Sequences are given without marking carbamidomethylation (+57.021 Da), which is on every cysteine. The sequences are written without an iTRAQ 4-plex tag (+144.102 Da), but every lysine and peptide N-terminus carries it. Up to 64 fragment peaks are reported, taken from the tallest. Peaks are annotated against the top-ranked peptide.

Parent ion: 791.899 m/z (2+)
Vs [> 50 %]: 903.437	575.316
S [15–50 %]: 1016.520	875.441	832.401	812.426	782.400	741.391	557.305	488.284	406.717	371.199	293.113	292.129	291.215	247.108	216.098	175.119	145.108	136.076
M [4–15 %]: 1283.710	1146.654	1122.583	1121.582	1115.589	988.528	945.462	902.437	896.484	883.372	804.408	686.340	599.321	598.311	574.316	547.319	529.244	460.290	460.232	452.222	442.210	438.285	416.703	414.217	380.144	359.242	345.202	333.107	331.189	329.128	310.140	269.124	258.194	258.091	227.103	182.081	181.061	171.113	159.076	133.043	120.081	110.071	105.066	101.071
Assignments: [(903.437, "b7"), (575.316, "b4"), (1016.520, "b8"), (832.401, "b6"), (292.129, "y2-18"), (557.305, "b4-18"), (488.284, "b3"), (216.098, "int(SQ)"), (293.113, "y2-17"), (145.108, "tag ion"), (875.441, "a7"), (136.076, "imm. Y"), (329.128, "int(PCA)"), (101.071, "imm. Q"), (182.081, "y1"), (804.408, "a6"), (258.194, "b1"), (380.144, "y3-17"), (133.043, "imm. C(cam)"), (258.091, "int(PC)"), (310.140, "y2"), (988.528, "a8"), (1115.589, "b9"), (547.319, "a4"), (442.210, "int(PCAL)"), (359.242, "b2"), (171.113, "int(VA)"), (460.290, "a3"), (159.076, "int(AS)")]
Candidate sequences:
1) LTESPCALVASQY | 0.99
Chemical formula: C66[13C]3H111N16[15N]O23S | Share of listed intensity explained: 58% | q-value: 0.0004 | Source protein: Endoplasmin (Hsp90b1, P08113) | Residues: 640-652 | Species: Mus musculus | Cleavage: one end was not made by the enzyme

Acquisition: The biological source of the sample is Mus musculus. The sample: material: sperm; itraq mix: Cmtm4 knockout and wild type. Proteolysis: trypsin. The instrument was Q Exactive.